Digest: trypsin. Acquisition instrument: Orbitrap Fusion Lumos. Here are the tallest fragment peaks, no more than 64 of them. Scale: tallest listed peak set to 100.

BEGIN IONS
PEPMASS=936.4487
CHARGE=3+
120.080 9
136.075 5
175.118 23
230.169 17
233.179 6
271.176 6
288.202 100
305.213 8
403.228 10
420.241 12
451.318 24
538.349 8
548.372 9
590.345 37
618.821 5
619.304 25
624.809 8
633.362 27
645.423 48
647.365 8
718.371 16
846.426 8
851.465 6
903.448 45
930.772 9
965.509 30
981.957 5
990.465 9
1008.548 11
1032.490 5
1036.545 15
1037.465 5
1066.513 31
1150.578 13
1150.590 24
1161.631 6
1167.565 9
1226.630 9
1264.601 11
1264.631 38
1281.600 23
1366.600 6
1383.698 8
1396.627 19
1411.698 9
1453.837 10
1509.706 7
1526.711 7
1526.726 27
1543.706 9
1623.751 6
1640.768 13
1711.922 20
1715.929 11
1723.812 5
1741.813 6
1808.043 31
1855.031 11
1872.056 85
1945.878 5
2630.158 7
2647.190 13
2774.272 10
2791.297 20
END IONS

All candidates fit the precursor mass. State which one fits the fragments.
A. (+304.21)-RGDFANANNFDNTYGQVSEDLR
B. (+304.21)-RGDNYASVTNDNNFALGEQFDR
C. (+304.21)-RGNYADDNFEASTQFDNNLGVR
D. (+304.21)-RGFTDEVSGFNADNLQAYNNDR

Answer: A
b and y ions matched in the spectrum: 22 for A, 2 for B, 1 for C and 1 for D.

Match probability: 0.99
Identified fragments: 120.080 Imm-F | 136.075 Imm-Y | 175.118 y1 | 271.176 y2-NH3 | 288.202 y2 | 305.213 cleaved tag | 403.228 y3 | 619.304 y5 | 633.362 b3 | 718.371 y6 | 846.426 y7 | 851.465 b5 | 903.448 y8 | 930.772 precursor-NH3^3 | 965.509 b6 | 1008.548 a7 | 1036.545 b7 | 1066.513 y9 | 1150.590 b8 | 1167.565 y10 | 1264.631 b9 | 1281.600 y11 | 1383.698 a10 | 1396.627 y12 | 1411.698 b10 | 1509.706 b11-NH3 | 1526.726 b11 | 1543.706 y13 | 1623.751 b12-NH3 | 1640.768 b12 | 1723.812 b13-H2O | 1741.813 b13